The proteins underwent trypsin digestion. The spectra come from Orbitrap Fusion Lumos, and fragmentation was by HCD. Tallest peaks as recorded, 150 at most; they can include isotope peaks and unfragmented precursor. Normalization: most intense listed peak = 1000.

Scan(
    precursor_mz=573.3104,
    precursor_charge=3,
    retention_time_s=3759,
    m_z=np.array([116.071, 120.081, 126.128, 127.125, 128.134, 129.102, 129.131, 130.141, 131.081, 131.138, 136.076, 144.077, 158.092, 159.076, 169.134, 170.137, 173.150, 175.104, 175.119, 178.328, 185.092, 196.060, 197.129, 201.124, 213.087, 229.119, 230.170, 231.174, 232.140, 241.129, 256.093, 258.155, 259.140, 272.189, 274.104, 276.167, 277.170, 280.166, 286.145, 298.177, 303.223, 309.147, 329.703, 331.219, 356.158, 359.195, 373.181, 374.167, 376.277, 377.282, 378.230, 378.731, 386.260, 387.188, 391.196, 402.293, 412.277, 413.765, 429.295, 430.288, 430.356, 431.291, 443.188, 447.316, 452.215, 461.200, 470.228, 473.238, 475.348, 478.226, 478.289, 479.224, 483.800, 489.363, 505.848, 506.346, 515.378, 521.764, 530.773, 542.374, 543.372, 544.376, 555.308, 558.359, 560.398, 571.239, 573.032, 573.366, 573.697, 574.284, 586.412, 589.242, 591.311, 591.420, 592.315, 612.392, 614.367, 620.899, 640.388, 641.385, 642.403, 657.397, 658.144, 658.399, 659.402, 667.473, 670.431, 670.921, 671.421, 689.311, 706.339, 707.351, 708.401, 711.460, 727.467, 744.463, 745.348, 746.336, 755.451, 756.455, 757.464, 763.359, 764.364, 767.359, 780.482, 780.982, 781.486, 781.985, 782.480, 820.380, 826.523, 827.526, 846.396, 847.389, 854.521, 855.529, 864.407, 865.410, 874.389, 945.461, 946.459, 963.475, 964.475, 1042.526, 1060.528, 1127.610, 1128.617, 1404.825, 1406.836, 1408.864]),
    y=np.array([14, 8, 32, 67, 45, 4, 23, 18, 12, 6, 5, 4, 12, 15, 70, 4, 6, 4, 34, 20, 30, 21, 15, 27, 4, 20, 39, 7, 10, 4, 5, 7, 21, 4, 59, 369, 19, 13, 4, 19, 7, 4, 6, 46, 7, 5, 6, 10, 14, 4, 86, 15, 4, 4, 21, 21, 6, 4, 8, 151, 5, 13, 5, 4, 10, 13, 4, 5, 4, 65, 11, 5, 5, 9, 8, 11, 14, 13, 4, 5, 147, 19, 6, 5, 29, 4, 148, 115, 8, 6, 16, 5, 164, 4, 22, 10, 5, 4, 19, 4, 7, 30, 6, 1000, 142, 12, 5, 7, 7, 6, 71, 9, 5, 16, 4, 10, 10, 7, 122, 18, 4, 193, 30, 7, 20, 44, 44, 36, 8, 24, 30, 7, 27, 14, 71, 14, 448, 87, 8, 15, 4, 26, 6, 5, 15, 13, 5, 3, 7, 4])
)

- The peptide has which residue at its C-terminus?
  Arginine, R.

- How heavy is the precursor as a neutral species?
  1716.909 Da, i.e. (m/z − 1.00728) × 3.

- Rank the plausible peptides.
  * (tmt)-TVLDPVTGDLSDTR | 99%

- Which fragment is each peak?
  reporter ion at 126.128; reporter ion at 127.125; reporter ion at 128.134; reporter ion at 129.131; reporter ion at 130.141; int. TG-CO at 131.081; reporter ion at 131.138; y1-NH3 at 158.092; int. TG at 159.076; int. PV-CO at 169.134; int. PV-CO M+1 at 170.137; y1 at 175.119; int. DP-CO at 185.092; int. PV at 197.129; int. VT at 201.124; int. DP at 213.087; int. LD at 229.119; cleaved tag at 230.170; cleaved tag M+1 at 231.174; int. TGD-H2O at 256.093; y2-H2O at 258.155; y2-NH3 at 259.140; int. TGD at 274.104; y2 at 276.167; y2 M+1 at 277.170; int. PVT-H2O at 280.166; int. PVT at 298.177; a1 at 303.223; b1 at 331.219; y3-H2O at 373.181; y3-NH3 at 374.167; int. TGDL at 387.188; y3 at 391.196; a2 at 402.293; b2-H2O at 412.277; b2 at 430.288; b2 M+1 at 431.291; y4-NH3 at 461.200; int. PVTGD at 470.228; y9-H2O++ at 473.238; y4 at 478.226; a3 at 515.378; y10-H2O++ at 521.764; y10++ at 530.773; b3 at 543.372; b3 M+1 at 544.376; y5 at 591.311; y5 M+1 at 592.315; b4-H2O at 640.388; b4 at 658.399; b4 M+1 at 659.402; y6-NH3 at 689.311; y6 at 706.339; y7-H2O at 745.348; y7-NH3 at 746.336; b5 at 755.451; b5 M+1 at 756.455; b5 M+2 at 757.464; y7 at 763.359; y7 M+1 at 764.364; a6 at 826.523; a6 M+1 at 827.526; y8-H2O at 846.396; b6 at 854.521; b6 M+1 at 855.529; y8 at 864.407; y8 M+1 at 865.410; y9-H2O at 945.461; y9-H2O M+1 at 946.459; y9 at 963.475; y9 M+1 at 964.475; y10-H2O at 1042.526; y10 at 1060.528; b9 at 1127.610; b9 M+1 at 1128.617

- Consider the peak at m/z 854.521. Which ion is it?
  The signal at m/z 854.521 corresponds to b6, namely the first 6 residues (TVLDPV), charge 1+.

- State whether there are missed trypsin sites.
  Missed cleavages: none.